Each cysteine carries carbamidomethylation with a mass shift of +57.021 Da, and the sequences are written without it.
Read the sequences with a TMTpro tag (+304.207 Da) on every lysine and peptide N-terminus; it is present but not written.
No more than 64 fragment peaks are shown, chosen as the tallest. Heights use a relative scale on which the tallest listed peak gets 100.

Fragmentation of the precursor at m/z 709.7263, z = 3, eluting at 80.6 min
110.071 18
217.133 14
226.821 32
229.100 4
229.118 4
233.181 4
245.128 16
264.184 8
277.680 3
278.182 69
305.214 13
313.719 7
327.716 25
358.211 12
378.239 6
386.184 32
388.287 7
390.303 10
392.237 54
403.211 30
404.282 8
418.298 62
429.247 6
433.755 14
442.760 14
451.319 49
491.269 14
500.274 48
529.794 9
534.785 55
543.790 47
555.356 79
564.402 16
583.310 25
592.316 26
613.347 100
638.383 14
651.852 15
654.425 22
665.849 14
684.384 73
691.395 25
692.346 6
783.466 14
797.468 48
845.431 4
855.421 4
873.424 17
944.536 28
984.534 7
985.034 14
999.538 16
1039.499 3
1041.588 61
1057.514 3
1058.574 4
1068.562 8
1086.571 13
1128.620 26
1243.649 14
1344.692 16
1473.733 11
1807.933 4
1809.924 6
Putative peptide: IHVETDSPFLAPIPMR
Est. probability: 0.99
Modifications: only the fixed ones
Mass error: +2.4 ppm
Bond coverage: 12 of 15
Protein: TatD related DNase (tatD, Q6MP26)
Residues whose order the peaks leave open: P12-I13, P14-R16
Marked peaks: 110.07 is immonium H, 217.13 is internal-PF-CO, 229.10 is internal-PM, 229.12 is internal-VE, 245.13 is internal-PF, 278.18 is b2++, 305.21 is whole tag, 327.72 is b3++, 358.21 is internal-PFL, 386.18 is y3-NH3, 390.30 is a1, 392.24 is b4++, 403.21 is y3, 418.30 is b1, 429.25 is internal-PFLA, 433.76 is b5-H2O++, 442.76 is b5++, 491.27 is b6-H2O++, 500.27 is b6++, 534.79 is b7-H2O++, 543.79 is b7++, 555.36 is b2, 583.31 is b8-H2O++, 592.32 is b8++, 613.35 is y5, 654.43 is b3, 665.85 is b9++, 684.38 is y6, 783.47 is b4, 797.47 is y7, 944.54 is y8, 999.54 is b6, 1041.59 is y9, 1058.57 is a7, 1068.56 is b7-H2O, 1086.57 is b7, 1128.62 is y10, 1243.65 is y11, 1344.69 is y12, 1473.73 is y13

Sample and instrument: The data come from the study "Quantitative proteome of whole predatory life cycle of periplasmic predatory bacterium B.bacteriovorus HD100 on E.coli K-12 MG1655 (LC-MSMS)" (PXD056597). Species: Bdellovibrio bacteriovorus HD100. Sample conditions: strain: HD100 and K-12 MG1655; material: cell pellet; genotype: wild type; medium: Ca/HEPES buffer. The proteins had been digested by trypsin. Data acquired on Orbitrap Fusion Lumos.